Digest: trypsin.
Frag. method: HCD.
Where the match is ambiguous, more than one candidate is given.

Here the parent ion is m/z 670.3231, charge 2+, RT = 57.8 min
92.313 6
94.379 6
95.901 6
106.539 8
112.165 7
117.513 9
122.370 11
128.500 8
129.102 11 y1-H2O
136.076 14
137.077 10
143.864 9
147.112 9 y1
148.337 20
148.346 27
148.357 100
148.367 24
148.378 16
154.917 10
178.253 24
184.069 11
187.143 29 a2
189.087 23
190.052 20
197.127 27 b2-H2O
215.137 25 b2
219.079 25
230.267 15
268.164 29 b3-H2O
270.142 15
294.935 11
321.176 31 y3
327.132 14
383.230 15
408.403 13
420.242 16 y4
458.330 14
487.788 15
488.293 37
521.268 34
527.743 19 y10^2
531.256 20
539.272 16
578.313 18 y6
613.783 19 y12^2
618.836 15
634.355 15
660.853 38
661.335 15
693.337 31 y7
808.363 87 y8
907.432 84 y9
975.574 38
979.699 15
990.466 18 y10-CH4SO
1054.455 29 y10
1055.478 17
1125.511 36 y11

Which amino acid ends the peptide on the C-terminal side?
Residue: lysine (K).

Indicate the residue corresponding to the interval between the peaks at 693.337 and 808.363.
Subtraction gives 115.026, which matches the residue mass of aspartate (D) (115.027).

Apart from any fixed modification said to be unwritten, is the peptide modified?
Yes. Present: oxidation on M4.

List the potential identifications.
LTAM[+15.9949]VDDSAVSSK
Assignment confidence: 99%

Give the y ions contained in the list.
y1, y3, y4, y6, y7, y8, y9, y10, y11 and y12.

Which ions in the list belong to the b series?
b2.